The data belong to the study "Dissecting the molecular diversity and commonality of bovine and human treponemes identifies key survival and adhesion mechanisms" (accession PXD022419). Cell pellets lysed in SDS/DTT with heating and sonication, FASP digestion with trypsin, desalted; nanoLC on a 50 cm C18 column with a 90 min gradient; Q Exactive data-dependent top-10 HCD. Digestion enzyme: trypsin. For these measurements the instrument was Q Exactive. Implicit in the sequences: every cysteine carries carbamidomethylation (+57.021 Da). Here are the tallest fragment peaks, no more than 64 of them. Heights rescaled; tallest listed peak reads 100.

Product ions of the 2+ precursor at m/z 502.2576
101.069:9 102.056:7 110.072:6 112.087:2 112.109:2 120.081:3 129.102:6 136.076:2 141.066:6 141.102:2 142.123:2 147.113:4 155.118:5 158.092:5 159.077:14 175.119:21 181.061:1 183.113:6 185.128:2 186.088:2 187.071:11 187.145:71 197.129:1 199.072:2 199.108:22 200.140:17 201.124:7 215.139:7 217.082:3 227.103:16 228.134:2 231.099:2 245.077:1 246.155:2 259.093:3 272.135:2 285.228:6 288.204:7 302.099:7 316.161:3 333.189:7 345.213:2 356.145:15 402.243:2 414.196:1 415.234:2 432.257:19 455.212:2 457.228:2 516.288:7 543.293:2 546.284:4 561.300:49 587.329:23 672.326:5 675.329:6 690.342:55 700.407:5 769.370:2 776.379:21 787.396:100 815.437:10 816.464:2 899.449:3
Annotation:
- y1, 175.119
- y2, 288.204
- y4, 546.284
- y5, 675.329
- y6, 776.379
- b2, 228.134
- y1-17, 158.092
- a2, 200.140
- Imm-E, 102.056
- Imm-R-17, 112.087
ID: NLTEEEIR
Reliability: probable
Also possible: n/a
Modifications: none; Chemical formula: C41H70N12O17; Calculated mass: 1002.4982 Da; Precursor mass error: +2.4 ppm; Cleavages seen: 5 of 7; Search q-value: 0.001; Protein: Glutamate--tRNA ligase (gltX, S5ZYS3); Location: 135-142; Residues the ladder does not order: N1-L2